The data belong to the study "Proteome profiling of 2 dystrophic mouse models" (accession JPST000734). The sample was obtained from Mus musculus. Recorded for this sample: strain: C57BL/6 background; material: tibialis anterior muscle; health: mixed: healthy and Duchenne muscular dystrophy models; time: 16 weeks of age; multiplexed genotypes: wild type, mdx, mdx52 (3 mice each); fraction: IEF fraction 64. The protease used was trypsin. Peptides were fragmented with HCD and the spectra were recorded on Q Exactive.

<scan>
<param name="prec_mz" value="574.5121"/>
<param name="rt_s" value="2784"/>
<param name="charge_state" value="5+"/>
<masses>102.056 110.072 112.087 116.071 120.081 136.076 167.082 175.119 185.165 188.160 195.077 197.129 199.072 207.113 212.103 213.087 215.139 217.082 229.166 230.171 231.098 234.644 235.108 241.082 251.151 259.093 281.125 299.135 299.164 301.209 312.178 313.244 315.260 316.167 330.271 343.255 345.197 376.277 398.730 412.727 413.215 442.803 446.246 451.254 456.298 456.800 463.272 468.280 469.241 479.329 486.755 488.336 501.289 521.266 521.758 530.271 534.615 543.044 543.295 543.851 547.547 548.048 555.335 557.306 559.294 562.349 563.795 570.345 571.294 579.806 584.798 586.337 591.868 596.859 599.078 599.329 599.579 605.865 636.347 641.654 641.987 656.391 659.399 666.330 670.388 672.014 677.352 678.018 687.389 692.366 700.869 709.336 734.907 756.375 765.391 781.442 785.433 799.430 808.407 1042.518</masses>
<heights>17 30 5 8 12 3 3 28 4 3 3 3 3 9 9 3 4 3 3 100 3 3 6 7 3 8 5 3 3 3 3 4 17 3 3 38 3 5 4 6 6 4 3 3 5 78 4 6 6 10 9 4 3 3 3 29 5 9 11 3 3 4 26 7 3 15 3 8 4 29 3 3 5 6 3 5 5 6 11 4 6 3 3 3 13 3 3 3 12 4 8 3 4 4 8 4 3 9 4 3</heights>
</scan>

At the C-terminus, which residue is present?
That is arginine (R).

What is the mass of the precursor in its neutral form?
2867.524 Da, obtained as 5 × (m/z − 1.00728).

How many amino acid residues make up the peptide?
20 residues.

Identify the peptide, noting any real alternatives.
[TMT6plex]-IPDK[TMT6plex]PNSEEEIVSFVEEHRR
Est. probability: 99%
Other possibilities: none found

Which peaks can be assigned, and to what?
immonium E (102.056); immonium H (110.072); immonium R-NH3 (112.087); immonium F (120.081); y1 (175.119); int(SE-H2O) (199.072); int(SF-CO) (207.113); int(PN) (212.103); int(PD) (213.087); int(SE) (217.082); intact tag (230.171); int(EE-CO) (231.098); y3(2+) (234.644); int(SF) (235.108); int(EE-H2O) (241.082); int(EE) (259.093); int(PNS-H2O) (281.125); int(PNS) (299.135); y4(2+) (299.164); a1 (315.260); b1 (343.255); y3-NH3 (451.254); b4(2+) (456.800); y3 (468.280); y7(2+) (486.755); y8-H2O(2+) (521.266); y8-NH3(2+) (521.758); y8(2+) (530.271); b3 (555.335); b6(2+) (562.349); int(PDK[TMT6plex]) (570.345); y9-NH3(2+) (571.294); y9(2+) (579.806); b7-H2O(2+) (596.859); b7(2+) (605.865); y10(2+) (636.347); int(K[TMT6plex]PNS) (656.391); b8(2+) (670.388); y11(2+) (700.869); y5-NH3 (709.336); b9(2+) (734.907); y12(2+) (765.391); int(PDK[TMT6plex]PN) (781.442); b10(2+) (799.430); y6-NH3 (808.407); y8-NH3 (1042.518)

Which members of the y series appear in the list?
y1, y3, y4, y7, y8, y9, y10, y11 and y12.

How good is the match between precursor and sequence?
Error in ppm: +2.0 (calculated m/z 574.5109).

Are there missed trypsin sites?
Missed after R19; count 1.

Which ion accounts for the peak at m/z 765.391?
m/z 765.391 is y12(2+): the last 12 residues (EEIVSFVEEHRR), charge 2+.